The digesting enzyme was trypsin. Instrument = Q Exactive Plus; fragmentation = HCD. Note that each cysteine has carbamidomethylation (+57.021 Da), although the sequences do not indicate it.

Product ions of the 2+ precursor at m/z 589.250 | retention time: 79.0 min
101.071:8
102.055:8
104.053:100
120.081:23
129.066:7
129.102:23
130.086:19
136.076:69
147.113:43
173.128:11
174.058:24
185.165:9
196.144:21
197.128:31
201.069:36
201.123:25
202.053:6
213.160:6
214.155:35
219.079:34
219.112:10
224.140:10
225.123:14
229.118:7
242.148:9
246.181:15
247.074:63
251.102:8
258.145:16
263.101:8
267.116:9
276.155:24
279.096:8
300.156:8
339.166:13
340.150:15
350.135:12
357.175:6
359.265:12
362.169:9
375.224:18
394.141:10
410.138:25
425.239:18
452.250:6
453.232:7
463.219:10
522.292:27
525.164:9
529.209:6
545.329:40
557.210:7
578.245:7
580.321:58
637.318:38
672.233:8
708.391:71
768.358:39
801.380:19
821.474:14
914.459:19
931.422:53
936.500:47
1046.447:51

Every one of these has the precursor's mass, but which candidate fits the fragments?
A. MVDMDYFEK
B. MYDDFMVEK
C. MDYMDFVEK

The answer is C, MDYMDFVEK. Totals of matched b and y ions: 3 for A, 8 for B and 10 for C.

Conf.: 99%
Assigned peaks:
102.055: imm(E)
104.053: imm(M)
120.081: imm(F)
129.102: y1-H2O
130.086: y1-NH3
136.076: imm(Y)
147.113: y1
201.123: VE-CO internal
219.079: a2
229.118: VE internal
247.074: b2
251.102: DY-CO internal
258.145: y2-H2O
263.101: DF internal
276.155: y2
279.096: DY internal
362.169: DFV internal
375.224: y3
394.141: MDF internal
410.138: b3
522.292: y4
525.164: DYMD internal
637.318: y5
768.358: y6
931.422: y7
1046.447: y8
Probable co-eluting peptide: QLDIYGELVK, 2+, precursor 589.33. Ions: b2 242.148, y2 246.181, b3 357.175, y3 359.265, y5 545.329, y6 708.391, y7 821.474, y8 936.500